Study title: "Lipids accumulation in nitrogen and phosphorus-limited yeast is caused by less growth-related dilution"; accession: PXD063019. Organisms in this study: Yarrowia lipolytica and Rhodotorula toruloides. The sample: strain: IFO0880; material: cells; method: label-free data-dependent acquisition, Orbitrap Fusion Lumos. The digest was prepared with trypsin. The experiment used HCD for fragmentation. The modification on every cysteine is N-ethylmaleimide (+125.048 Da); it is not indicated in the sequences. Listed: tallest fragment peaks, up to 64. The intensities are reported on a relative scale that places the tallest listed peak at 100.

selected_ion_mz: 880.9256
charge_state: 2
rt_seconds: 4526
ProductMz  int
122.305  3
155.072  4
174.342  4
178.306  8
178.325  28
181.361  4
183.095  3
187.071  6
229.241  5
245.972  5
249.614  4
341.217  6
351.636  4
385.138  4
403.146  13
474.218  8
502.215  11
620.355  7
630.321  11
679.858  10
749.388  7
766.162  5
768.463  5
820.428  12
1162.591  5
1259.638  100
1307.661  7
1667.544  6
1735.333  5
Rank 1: GETDVPDQVAEFIGQR (90%)
Mods: none | Molecular formula: C75H117N21O28 | Calculated monoisotopic mass: 1759.8377 Da | Explained intensity: 65% | Cleavages seen: 7 of 15 | Stretches of unproven order: G1-E2, T3-D4, D7-V9, F12-R16
Peaks accounted for: 620.355 -> y5 | 749.388 -> y6 | 820.428 -> y7 | 1162.591 -> y10 | 1259.638 -> y11 | 630.321 -> y11²⁺ | 679.858 -> y12²⁺ | 187.071 -> b2 | 403.146 -> b4 | 502.215 -> b5 | 385.138 -> b4-H2O | 474.218 -> a5